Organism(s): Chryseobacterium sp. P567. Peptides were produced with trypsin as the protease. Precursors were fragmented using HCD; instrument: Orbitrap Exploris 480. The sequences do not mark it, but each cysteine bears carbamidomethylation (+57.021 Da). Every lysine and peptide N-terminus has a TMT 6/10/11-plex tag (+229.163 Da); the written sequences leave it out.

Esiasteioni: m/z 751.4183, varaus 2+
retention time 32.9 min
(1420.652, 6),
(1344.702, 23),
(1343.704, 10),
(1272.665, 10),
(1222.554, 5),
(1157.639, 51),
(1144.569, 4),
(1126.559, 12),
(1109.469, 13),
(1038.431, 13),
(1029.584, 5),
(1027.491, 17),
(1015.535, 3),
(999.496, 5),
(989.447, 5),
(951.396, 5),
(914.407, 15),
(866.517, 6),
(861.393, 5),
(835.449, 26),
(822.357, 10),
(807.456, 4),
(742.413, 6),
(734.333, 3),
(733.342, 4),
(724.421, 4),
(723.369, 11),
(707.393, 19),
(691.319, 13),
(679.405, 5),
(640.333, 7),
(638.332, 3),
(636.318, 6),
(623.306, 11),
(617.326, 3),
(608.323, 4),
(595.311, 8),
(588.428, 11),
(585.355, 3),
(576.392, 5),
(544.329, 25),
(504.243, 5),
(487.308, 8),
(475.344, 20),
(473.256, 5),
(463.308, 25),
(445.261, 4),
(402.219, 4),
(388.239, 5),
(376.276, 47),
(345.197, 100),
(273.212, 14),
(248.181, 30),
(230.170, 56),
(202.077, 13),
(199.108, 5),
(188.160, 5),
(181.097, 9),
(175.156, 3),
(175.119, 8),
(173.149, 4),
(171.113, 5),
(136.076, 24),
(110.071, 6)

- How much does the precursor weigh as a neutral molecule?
  1500.822 Da, which is the difference m/z − 1.00728 multiplied by 2.

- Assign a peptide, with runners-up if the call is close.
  {"N[+0.9840]GAYDYLVK": "almost certain, 99%"}

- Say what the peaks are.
  136.076 (Y immonium), 230.170 (tag ion), 345.197 (b1), 376.276 (y1), 402.219 (b2), 445.261 (a3), 473.256 (b3), 475.344 (y2), 588.428 (y3), 608.323 (a4), 636.318 (b4), 733.342 (b5-H2O), 742.413 (precursor-H2O 2+), 866.517 (y5), 914.407 (b6), 999.496 (a7), 1027.491 (b7), 1029.584 (y6), 1126.559 (b8), 1157.639 (y8)

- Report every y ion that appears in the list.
  y1, y2, y3, y5, y6 and y8.

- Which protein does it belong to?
  Chemotaxis protein CheY (AOB46_19820, A0A0N0IUA3, Chryseobacterium indologenes), residues 95 to 103 (not unique: other genes encoding it, 5).

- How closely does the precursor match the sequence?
  Against the calculated m/z of 751.4188, the error is -0.6 ppm.

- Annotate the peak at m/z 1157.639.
  For m/z 1157.639, the assignment is y8: the last 8 residues (GAYDYLVK), charge 1+.